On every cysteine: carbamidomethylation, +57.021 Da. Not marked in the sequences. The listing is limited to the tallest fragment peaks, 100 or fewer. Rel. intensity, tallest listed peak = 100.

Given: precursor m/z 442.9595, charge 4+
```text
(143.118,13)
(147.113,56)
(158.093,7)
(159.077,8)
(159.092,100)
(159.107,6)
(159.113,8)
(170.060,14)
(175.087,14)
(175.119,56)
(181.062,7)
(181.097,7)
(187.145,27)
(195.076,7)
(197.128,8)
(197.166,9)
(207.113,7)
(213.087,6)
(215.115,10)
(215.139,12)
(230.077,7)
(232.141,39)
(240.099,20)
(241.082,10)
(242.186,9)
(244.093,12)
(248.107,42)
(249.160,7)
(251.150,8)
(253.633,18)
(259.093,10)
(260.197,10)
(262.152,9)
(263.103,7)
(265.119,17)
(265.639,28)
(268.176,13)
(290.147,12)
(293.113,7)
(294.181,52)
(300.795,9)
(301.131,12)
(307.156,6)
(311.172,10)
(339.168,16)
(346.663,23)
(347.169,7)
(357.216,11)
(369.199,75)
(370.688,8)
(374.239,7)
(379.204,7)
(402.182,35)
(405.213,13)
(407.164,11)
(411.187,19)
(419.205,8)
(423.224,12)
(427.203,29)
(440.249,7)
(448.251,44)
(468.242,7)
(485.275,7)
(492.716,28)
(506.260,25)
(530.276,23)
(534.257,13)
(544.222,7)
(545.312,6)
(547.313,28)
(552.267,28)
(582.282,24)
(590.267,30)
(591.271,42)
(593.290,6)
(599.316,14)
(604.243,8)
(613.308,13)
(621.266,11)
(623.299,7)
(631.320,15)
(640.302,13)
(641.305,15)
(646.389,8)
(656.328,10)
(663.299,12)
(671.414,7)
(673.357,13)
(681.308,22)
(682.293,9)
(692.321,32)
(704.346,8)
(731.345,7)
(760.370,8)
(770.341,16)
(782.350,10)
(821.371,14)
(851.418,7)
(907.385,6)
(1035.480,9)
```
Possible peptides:
#1 KIDQNWYEGEHHGR (0.99)
Modifications: none
Elemental formula: C77H109N25O24
Theoretical neutral mass: 1767.8077 Da
Precursor error: +0.7 ppm
Cleavages seen: 11 of 13
Protein: Sorbin and SH3 domain-containing protein 2 (Sorbs2, O35413)
Residues: 991-1004
Precursor neutral mass: 1767.809 Da
Order not fixed by the main ion series: K1-I2, G9-E10
Peak assignments:
Imm-W 159.092
y3 369.199
y1 175.119
y2 232.141
y7-H2O(2+) 402.182
y6 692.321
y8(2+) 492.716
y4 506.260
b5-NH3 582.282
y6(2+) 346.663
y7(2+) 411.187
y4(2+) 253.633
b5 599.316
y7 821.371
b3 357.216
y2-NH3 215.115
b2 242.186
y1-NH3 158.093
b4 485.275
b4-NH3 468.242
Likely co-fragmented peptide: KRFDTEEEFK, charge 3, m/z 443.55; its peaks: y1 147.113, y2 294.181, y3 423.224, y4 552.267, y5 681.308, b8 1035.480

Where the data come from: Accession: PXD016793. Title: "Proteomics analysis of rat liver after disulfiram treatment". The sample was sourced from Rattus norvegicus. Digestion was done with trypsin. Instrument: Q Exactive, HCD.